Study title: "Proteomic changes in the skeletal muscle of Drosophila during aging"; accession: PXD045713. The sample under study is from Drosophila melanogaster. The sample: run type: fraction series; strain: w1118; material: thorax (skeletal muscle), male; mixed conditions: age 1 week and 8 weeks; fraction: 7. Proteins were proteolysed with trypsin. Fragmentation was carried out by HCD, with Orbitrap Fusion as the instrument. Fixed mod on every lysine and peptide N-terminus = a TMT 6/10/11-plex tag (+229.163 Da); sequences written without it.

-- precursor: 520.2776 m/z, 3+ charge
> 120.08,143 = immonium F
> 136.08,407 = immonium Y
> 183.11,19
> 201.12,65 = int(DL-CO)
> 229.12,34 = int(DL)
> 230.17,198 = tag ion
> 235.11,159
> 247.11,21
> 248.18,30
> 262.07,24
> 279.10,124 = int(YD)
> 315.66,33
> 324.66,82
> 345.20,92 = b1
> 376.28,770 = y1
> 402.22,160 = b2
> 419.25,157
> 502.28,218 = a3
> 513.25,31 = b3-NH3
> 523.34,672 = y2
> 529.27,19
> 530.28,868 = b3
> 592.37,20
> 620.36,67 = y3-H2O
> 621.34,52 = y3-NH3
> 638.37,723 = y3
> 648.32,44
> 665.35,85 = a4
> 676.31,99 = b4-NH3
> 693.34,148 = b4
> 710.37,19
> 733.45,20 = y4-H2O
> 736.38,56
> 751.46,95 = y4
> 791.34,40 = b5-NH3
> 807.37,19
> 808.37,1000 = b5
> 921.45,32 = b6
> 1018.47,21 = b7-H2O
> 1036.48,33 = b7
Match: DGQYDLDFK, probability 0.99
Mods: only the fixed ones | Calculated mass: 1557.8081 Da | Error: +1.9 ppm | Intensity explained: 90% | Backbone bonds with an ion: 8 of 8 | Species: Drosophila melanogaster | Precursor neutral mass: 1557.811 Da